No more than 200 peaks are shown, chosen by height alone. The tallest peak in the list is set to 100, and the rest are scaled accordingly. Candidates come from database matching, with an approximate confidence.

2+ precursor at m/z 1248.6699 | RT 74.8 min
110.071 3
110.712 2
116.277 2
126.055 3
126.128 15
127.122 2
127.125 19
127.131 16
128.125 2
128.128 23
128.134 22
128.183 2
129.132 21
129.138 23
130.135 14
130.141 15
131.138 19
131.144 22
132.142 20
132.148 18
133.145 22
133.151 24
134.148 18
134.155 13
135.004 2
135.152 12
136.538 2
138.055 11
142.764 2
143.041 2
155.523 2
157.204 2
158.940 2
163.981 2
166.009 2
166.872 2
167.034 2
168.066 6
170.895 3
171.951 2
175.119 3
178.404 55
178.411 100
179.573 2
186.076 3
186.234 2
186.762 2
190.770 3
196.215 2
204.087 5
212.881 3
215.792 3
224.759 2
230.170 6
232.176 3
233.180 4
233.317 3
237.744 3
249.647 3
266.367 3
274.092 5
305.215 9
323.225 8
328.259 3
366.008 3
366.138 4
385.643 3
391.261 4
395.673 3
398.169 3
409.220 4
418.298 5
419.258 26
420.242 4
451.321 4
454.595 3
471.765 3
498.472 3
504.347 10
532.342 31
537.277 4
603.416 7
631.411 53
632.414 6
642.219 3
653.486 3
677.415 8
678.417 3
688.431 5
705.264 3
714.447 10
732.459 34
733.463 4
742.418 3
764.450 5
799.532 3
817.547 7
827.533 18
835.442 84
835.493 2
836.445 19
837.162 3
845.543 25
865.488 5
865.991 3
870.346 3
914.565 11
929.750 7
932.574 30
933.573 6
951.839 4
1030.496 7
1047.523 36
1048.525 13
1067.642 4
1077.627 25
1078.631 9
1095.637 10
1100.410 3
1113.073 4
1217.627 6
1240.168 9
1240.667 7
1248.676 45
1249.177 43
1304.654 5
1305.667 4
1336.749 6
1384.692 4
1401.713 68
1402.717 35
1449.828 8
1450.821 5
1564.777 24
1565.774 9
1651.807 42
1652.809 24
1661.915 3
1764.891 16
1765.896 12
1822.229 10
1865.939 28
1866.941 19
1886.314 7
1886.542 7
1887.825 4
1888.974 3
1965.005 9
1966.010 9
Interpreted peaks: 175.119 -> y1 | 409.220 -> y3 | 537.277 -> y4 | 835.442 -> y7 | 1047.523 -> y9 | 1217.627 -> y11 | 1304.654 -> y12 | 1401.713 -> y13 | 1564.777 -> y14 | 1651.807 -> y15 | 1764.891 -> y16 | 1865.939 -> y17 | 1965.005 -> y18 | 419.258 -> b1 | 532.342 -> b2 | 631.411 -> b3 | 732.459 -> b4 | 845.543 -> b5 | 932.574 -> b6 | 1095.637 -> b7 | 1336.749 -> b10 | 1449.828 -> b11 | 1661.915 -> b13 | 1030.496 -> y9-NH3 | 1384.692 -> y13-NH3 | 714.447 -> b4-H2O | 827.533 -> b5-H2O | 914.565 -> b6-H2O | 1077.627 -> b7-H2O | 391.261 -> a1 | 504.347 -> a2 | 603.416 -> a3 | 817.547 -> a5 | 1067.642 -> a7 | 1240.168 -> precursor-NH3 2+ | 1248.676 -> precursor 2+ | 398.169 -> PDGQ internal | 305.215 -> intact tag | 126.128 -> tag reporter | 127.122 -> tag reporter | 127.125 -> tag reporter | 127.131 -> tag reporter | 128.125 -> tag reporter | 128.128 -> tag reporter | 128.134 -> tag reporter | 129.132 -> tag reporter | 129.138 -> tag reporter | 130.135 -> tag reporter | 130.141 -> tag reporter | 131.138 -> tag reporter | 131.144 -> tag reporter | 132.142 -> tag reporter | 132.148 -> tag reporter | 133.145 -> tag reporter | 133.151 -> tag reporter | 134.148 -> tag reporter | 134.155 -> tag reporter | 135.152 -> tag reporter | 632.414 -> b3 isotope | 733.463 -> b4 isotope | 836.445 -> y7 isotope | 933.573 -> b6 isotope | 1048.525 -> y9 isotope | 1078.631 -> b7-H2O isotope | 1240.667 -> precursor-NH3 2+ isotope | 1249.177 -> precursor 2+ isotope | 1305.667 -> y12 isotope | 1402.717 -> y13 isotope | 1450.821 -> b11 isotope | 1565.774 -> y14 isotope | 1652.809 -> y15 isotope | 1765.896 -> y16 isotope | 1866.941 -> y17 isotope | 1966.010 -> y18 isotope
Proposed sequence: (+304.21)-NLVTISYPSGIPDGQLQAYR
Assignment confidence: 0.99
Elemental formula: C106[13C]7H179N27[15N]2O34 | Calculated mass: 2495.3345 Da | Matched intensity: 76% | Backbone bonds with an ion: 15 of 19 | From protein: Ufm1-specific protease 2 (UFSP2, Q9NUQ7) | Location: 208-227 | Species: Homo sapiens

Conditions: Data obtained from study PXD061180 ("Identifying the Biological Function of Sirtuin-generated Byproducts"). The sample was obtained from Homo sapiens. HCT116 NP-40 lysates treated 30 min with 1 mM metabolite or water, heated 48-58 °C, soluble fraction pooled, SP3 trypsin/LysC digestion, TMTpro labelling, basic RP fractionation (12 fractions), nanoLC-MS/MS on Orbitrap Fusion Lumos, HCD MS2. Peptides were generated by digestion with trypsin. Instrument and fragmentation method: Orbitrap Fusion Lumos, HCD.